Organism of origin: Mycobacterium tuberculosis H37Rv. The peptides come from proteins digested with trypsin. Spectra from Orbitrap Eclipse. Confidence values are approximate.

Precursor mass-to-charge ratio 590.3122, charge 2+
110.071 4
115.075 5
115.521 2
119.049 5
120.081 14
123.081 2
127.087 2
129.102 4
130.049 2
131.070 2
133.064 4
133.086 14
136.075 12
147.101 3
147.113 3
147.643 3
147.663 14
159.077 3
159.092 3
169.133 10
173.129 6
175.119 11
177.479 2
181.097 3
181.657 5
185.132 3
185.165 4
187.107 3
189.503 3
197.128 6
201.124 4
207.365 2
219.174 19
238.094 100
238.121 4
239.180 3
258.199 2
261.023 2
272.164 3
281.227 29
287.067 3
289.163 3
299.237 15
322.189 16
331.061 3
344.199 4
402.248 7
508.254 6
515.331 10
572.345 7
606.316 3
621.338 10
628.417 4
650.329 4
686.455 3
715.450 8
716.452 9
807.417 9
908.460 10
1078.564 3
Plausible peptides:
  TGLTWLADFR (99%)
Calculated monoisotopic mass: 1178.6084 Da | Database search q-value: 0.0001 | Protein match: Probable biotin sulfoxide reductase BisC (BDS reductase) (BSO reductase) (bisC, O06817) | Position in protein: 561-570 | Neutral mass: 1178.610 Da | Residues the ladder does not order: A7-D8
Annotated peaks: imm F (120.08), b2 (159.08), imm W (159.09), y1 (175.12), b3 (272.16), y2 (322.19), y4 (508.25), y5 (621.34), y6 (807.42), y7 (908.46), y9 (1078.56)